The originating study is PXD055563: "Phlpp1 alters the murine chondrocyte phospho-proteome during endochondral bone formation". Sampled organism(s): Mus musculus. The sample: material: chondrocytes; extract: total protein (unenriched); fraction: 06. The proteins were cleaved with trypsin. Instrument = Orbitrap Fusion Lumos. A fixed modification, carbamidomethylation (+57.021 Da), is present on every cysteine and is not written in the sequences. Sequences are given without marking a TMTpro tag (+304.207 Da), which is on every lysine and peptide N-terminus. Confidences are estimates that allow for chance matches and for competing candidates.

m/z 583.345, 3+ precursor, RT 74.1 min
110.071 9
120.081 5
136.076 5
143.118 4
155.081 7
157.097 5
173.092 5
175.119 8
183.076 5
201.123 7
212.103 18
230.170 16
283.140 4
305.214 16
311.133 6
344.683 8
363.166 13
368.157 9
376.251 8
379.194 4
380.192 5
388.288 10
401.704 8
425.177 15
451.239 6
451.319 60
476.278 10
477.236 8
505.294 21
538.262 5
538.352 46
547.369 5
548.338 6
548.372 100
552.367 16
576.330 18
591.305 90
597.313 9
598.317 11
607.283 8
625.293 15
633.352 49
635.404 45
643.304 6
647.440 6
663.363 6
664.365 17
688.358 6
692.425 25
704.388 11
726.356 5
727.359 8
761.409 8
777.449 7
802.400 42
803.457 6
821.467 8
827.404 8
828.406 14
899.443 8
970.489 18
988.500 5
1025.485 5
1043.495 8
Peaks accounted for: 451.32 = y1; 548.37 = y2; 647.44 = y3; 476.28 = b2; 591.31 = b3; 688.36 = b4; 802.40 = b5; 988.50 = b7; 970.49 = b7-H2O; 305.21 = intact tag
ID: GNDPNVSLVPK (0.99)
Source protein: Protein PRRC2A (Prrc2a, Q7TSC1)
Residues: 71-81
Protein's organism: Mus musculus
Order not shown by the fragments: G1-N2, V6-S7